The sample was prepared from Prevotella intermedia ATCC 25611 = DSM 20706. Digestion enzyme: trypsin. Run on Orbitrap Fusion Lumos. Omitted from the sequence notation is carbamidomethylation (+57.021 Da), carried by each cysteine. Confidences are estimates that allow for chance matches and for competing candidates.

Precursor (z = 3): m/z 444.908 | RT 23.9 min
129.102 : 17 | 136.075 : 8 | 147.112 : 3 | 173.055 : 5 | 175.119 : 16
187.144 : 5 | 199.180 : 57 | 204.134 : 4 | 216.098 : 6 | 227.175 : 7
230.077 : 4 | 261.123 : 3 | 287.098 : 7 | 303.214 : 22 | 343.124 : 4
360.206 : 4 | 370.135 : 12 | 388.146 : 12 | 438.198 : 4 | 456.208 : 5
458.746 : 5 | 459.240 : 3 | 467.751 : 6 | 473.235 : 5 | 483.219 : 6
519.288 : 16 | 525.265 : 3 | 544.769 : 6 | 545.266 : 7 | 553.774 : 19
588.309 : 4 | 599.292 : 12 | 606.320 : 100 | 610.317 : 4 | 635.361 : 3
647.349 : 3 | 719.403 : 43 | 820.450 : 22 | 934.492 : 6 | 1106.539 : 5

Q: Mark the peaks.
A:
175.119	y1 +R
303.214	y2 +K
519.288	y4 +SE
606.320	y5 +S
719.403	y6 +I
360.206	y6^2
820.450	y7 +T
934.492	y8 +N
467.751	y8^2
525.265	y9^2 +D
1106.539	y10 +G
553.774	y10^2
610.317	y11^2 +I
227.175	b2 +LI
588.309	y5-18
458.746	y8-18^2
459.240	y8-17^2
544.769	y10-18^2
545.266	y10-17^2
199.180	a2
173.055	int. GD
216.098	int. NT
230.077	int. DN
287.098	int. GDN
388.146	int. GDNT

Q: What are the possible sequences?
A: LIGDNTISSEKR
Estimated confidence: 99%

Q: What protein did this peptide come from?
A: 50S ribosomal protein L7/L12 (CUB97_02415, A0A2M8MB88), residues 122 to 133 (other genes whose proteins hold it: 2).

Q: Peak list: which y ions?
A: y1, y2, y4, y5, y6, y7, y8, y9, y10 and y11.

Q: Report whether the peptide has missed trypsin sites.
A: 1 (after K11).

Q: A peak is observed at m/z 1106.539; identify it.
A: Ion: y10. m/z: 1106.539. Corresponds to the last 10 residues (GDNTISSEKR), charge 1+.